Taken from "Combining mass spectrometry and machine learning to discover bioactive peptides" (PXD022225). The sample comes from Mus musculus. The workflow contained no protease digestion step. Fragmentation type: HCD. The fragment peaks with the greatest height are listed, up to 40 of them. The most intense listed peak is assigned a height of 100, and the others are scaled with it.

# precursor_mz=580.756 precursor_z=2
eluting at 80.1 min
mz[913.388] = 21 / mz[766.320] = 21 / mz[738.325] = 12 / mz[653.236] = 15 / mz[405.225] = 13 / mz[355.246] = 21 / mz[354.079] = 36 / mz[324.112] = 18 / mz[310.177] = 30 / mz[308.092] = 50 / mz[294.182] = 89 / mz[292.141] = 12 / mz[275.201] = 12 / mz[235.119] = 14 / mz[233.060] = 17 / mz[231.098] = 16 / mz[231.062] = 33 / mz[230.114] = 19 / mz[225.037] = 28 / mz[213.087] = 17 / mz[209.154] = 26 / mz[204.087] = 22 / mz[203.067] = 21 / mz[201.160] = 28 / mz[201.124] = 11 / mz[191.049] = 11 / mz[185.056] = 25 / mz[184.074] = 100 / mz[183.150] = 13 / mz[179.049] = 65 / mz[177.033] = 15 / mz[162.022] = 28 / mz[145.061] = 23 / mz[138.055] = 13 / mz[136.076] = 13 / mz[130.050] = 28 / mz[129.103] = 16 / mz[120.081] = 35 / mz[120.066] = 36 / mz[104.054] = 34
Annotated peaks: y1 120.066 | b2 231.062 | b6 653.236 | b7 766.320 | b8 913.388 | y2-H2O 230.114 | y2-NH3 231.098 | a2 203.067 | a7 738.325 | int GPH 292.141 | int GPHI 405.225 | immonium M 104.054 | immonium F 120.081
Hits:
#1 DDMGPHIFQT, firm
Mods: none | Share of listed intensity explained: 27% | Protein: Proteasome subunit alpha type-1 (Psma1, Q9R1P4) | Residues: 138-147 | Protein's organism: Mus musculus